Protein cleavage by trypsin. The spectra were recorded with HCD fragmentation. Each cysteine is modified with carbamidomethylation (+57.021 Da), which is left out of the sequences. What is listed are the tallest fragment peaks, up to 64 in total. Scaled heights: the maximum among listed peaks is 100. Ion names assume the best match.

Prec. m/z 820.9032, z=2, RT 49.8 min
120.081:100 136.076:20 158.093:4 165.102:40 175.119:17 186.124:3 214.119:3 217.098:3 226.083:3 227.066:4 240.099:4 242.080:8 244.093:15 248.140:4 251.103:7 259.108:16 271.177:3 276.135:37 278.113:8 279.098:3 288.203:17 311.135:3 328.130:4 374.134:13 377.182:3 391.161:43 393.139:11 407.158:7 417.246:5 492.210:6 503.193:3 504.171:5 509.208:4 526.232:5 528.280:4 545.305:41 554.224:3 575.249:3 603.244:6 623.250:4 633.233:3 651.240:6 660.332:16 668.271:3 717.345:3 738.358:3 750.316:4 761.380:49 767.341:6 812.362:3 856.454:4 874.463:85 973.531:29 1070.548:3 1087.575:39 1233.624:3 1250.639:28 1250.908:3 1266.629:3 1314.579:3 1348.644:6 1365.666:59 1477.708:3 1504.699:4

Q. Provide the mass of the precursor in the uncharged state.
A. 1639.792 Da, from (m/z − 1.00728) × 2.

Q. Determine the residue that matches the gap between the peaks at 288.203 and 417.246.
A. Observed difference: 129.043. Matching residue: glutamate (E). Residue mass: 129.043.

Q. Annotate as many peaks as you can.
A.
  175.119 y1
  288.203 y2
  417.246 y3
  545.305 y4
  660.332 y5
  761.380 y6
  874.463 y7
  973.531 y8
  1087.575 y9
  1250.639 y10
  1365.666 y11
  276.135 b2
  391.161 b3
  554.224 b4
  668.271 b5
  767.341 b6
  158.093 y1-NH3
  271.177 y2-NH3
  528.280 y4-NH3
  856.454 y7-H2O
  1070.548 y9-NH3
  1233.624 y10-NH3
  1348.644 y11-NH3
  738.358 y12-H2O^2
  259.108 b2-NH3
  374.134 b3-NH3
  651.240 b5-NH3
  750.316 b6-NH3
  248.140 a2
  526.232 a4
  186.124 internal NV-CO
  214.119 internal NV
  244.093 internal QD
  251.103 internal DY-CO
  278.113 internal YN
  279.098 internal DY
  377.182 internal YNV
  393.139 internal DYN
  407.158 internal QDY
  492.210 internal DYNV
  120.081 Imm-F
  136.076 Imm-Y

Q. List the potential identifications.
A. {"FQDYNVLTDQELR": 0.99}

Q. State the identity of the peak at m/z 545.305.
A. Peak m/z 545.305 -> y4: the last 4 residues (QELR), charge 1+.